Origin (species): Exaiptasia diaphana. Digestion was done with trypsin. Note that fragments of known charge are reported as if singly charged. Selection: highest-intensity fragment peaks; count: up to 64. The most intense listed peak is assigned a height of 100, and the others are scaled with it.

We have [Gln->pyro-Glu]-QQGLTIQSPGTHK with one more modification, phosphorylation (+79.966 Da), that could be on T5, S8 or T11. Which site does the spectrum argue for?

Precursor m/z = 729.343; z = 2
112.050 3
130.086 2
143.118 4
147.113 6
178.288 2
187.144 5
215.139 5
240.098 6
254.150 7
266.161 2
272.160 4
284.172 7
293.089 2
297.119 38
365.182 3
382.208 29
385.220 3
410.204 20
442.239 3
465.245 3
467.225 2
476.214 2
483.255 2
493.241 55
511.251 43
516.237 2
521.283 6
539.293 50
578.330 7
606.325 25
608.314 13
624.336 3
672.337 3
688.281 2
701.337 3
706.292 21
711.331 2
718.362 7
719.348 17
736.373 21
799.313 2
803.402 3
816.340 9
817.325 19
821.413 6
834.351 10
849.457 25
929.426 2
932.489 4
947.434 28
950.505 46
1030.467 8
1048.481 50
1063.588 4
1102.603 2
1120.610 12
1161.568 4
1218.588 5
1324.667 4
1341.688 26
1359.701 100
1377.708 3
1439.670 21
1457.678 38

With the modification at S8, the peptide reads [Gln->pyro-Glu]-QQGLTIQS[Phospho]PGTHK. Fits S8, not T5: b5 at 511.251, y6 at 706.292 and y8 at 947.434. Placement on S8 fits y3 at 385.220, y4 at 442.239 and y5 at 539.293; placement on T11 does not.

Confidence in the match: 99%
Annotated peaks: 130.086 (y1-NH3) | 147.113 (y1) | 187.144 (internal-LT-CO) | 215.139 (internal-LT) | 240.098 (b2) | 254.150 (internal-GLT-H2O) | 266.161 (y2-H2O) | 272.160 (internal-GLT) | 284.172 (y2) | 297.119 (b3) | 382.208 (a4) | 385.220 (y3) | 410.204 (b4) | 442.239 (y4) | 483.255 (a5) | 493.241 (b5-H2O) | 511.251 (b5) | 516.237 (y9-NH3++) | 521.283 (y5-H2O) | 539.293 (y5) | 606.325 (b6-H2O) | 608.314 (y6-H3PO4) | 624.336 (b6) | 688.281 (y6-H2O) | 706.292 (y6) | 736.373 (y7-H3PO4) | 816.340 (y7-H2O) | 817.325 (y7-NH3) | 821.413 (b8-H3PO4) | 834.351 (y7) | 849.457 (y8-H3PO4) | 929.426 (y8-H2O) | 947.434 (y8) | 950.505 (y9-H3PO4) | 1030.467 (y9-H2O) | 1048.481 (y9) | 1063.588 (y10-H3PO4) | 1120.610 (y11-H3PO4) | 1161.568 (y10) | 1218.588 (y11) | 1457.678 (prec)